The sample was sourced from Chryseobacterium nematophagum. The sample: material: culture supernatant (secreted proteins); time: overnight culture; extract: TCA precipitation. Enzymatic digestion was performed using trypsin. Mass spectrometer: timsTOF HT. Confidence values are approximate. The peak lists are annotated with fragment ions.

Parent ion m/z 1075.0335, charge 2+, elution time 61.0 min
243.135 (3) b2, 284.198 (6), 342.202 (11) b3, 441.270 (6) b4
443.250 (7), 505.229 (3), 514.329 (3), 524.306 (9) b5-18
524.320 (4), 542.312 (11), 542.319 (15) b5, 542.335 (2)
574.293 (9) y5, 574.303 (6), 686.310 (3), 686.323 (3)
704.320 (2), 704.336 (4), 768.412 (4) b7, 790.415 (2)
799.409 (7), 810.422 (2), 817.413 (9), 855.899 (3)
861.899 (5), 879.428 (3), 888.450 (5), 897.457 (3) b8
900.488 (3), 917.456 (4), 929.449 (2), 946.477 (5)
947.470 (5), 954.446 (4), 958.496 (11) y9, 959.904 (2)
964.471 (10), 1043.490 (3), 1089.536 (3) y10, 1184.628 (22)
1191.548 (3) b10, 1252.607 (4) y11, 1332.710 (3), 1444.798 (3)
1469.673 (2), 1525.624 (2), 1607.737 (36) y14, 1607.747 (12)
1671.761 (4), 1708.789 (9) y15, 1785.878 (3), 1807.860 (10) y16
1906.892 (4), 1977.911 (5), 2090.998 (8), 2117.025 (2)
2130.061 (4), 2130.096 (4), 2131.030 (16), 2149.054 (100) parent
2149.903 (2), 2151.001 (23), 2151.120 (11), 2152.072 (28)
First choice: LEVVTPEEYMGDIVGDLNR
Match probability: 0.99
Calculated monoisotopic mass: 2148.0409 Da
Share of listed intensity explained: 45%
Bonds covered: 9 of 18
Protein: Elongation factor G (fusA, A0A3M7LG00)
Location: 620-638
Protein's organism: Chryseobacterium nematophagum
Neutral mass: 2148.052 Da